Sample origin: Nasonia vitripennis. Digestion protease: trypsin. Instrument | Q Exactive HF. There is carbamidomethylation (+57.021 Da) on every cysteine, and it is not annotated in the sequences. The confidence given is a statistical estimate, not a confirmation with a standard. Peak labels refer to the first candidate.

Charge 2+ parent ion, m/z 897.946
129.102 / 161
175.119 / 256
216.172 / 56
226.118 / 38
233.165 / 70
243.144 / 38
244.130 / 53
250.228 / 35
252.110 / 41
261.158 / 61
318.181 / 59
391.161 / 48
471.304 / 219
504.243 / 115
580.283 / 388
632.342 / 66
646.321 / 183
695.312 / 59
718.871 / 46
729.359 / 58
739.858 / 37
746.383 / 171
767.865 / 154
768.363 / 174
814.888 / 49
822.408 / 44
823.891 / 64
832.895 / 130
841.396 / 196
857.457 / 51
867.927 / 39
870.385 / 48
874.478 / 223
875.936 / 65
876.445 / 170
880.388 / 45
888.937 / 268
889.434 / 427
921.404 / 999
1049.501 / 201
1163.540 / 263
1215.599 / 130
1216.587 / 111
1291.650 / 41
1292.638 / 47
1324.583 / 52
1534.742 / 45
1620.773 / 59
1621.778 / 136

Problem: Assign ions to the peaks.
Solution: y1+ +R 175.119 | y5+ 580.283 | y6+ +D 695.312 | y8+ +PE 921.404 | y9+ +K 1049.501 | y10+ +N 1163.540 | y11+ +K 1291.650 | y11++ 646.321 | y14+ +GAD 1534.742 | y14++ 767.865 | y15++ +F 841.396 | b2+ +IF 261.158 | b3+ +G 318.181 | b5+ +AD 504.243 | b6+ +K 632.342 | b7+ +N 746.383 | b8+ +K 874.478 | b11+ +PED 1215.599 | b15+ 1620.773 | y15-NH3++ 832.895 | b2-H2O+ 243.144 | b7-NH3+ 729.359 | b8-NH3+ 857.457 | a2+ 233.165 | prec-H2O++ 888.937 | prec-NH3++ 889.434 | internal-DK 244.130 | internal-FGAD 391.161 | y14++ M+1 768.363

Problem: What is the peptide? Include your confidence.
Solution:
* IFGADKNKPEDYNGAR, firm